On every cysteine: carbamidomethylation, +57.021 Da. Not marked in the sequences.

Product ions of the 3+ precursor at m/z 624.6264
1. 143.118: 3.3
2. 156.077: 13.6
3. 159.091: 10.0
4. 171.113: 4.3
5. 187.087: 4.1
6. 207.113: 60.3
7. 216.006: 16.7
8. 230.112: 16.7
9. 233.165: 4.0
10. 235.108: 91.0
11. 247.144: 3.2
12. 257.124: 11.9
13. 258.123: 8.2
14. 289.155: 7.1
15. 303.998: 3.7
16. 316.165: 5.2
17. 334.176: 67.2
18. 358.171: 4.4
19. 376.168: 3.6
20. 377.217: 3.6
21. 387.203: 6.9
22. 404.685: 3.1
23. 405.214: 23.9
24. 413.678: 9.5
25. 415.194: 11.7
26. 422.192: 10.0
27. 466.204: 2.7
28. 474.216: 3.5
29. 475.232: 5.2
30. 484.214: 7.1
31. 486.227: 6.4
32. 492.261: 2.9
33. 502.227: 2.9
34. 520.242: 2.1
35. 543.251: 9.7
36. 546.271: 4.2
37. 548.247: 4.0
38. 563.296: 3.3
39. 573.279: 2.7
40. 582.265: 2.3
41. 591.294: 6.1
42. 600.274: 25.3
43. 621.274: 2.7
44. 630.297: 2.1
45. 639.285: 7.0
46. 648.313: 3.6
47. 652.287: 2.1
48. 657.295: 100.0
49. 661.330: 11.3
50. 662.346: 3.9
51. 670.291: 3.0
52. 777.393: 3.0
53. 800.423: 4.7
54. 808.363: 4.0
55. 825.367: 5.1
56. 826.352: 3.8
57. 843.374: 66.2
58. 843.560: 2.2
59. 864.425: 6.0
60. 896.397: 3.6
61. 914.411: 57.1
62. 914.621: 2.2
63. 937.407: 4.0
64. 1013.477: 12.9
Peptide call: RFDEIM[+15.9949]EASDGIM[+15.9949]VAR (good)
Modifications: oxidation on M6 and oxidation on M13; Precursor error: +1.1 ppm; Explained intensity: 6%; Bond coverage: 7 of 15; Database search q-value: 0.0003; Protein: Pyruvate kinase PKM isoform X1 (pkma, A0AC58HSQ6); Protein positions: 303-318; Species: Danio rerio; Residues whose order the peaks leave open: R1-E4, D10-I12, M13-R16
Annotation: b5 = 661.33, y8 = 864.43, y4-NH3 = 475.23, y8-CH4SO = 800.42, b6 = 808.36, b4 = 548.25, b7 = 937.41, b6^2 = 404.69, y7 = 777.39, y4 = 492.26

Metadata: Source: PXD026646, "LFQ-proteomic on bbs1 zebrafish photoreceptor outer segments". Sampled organism(s): Danio rerio. Sample conditions: material: photoreceptor outer segments (retina); genotype: wild type sibling; time: adult, 5 months; extract: sucrose gradient enriched outer segments. Proteins were digested with trypsin. Mass spectrometer Q Exactive HF, fragmentation HCD.